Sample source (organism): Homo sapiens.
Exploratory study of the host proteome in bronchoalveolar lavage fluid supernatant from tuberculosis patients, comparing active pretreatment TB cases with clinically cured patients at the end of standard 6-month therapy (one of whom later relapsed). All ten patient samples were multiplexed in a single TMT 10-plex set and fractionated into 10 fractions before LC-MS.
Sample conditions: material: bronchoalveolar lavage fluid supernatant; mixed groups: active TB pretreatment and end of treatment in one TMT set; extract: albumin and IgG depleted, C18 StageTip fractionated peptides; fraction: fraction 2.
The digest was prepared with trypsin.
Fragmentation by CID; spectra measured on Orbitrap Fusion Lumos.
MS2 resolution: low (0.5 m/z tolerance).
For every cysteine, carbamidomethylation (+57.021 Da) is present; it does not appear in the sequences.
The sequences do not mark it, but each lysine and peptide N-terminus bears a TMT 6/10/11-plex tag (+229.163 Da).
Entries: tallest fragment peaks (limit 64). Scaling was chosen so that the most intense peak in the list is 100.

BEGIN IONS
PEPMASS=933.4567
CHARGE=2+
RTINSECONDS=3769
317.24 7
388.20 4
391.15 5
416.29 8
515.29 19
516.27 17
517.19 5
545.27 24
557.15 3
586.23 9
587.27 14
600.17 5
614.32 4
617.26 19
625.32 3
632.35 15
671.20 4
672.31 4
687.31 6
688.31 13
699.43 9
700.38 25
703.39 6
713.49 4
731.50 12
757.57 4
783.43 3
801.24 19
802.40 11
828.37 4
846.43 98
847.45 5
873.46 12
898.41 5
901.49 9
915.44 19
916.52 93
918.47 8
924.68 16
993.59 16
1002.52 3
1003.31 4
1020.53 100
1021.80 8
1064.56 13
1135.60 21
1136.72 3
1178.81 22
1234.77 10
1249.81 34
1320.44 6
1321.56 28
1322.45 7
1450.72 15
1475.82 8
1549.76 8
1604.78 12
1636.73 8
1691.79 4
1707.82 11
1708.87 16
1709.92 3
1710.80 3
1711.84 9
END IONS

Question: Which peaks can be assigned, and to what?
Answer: y9 at 1020.53, b6 at 846.43, b10 at 1249.81, y12 at 1321.56, b3 at 545.27, y10 at 1135.60, y5 at 617.26, b7 at 993.59, parent-H2O^2 at 924.68, y13 at 1450.72, b4 at 632.35, y6 at 688.31, b8 at 1064.56, b13 at 1604.78, b5 at 731.50, y8 at 873.46, y7 at 802.40, y11 at 1234.77, y14 at 1549.76, b2 at 416.29, b12 at 1475.82, y12 isotope at 1322.45, b1 at 317.24, a5 at 703.39, y3 at 391.15, b6 isotope at 847.45, a2 at 388.20, b6-H2O at 828.37, b4-H2O at 614.32, b5-H2O at 713.49, b14 at 1691.79, y9-H2O at 1002.52, y10 isotope at 1136.72

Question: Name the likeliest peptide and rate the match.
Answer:
- SVESVDFANAPEESR | firm, 99%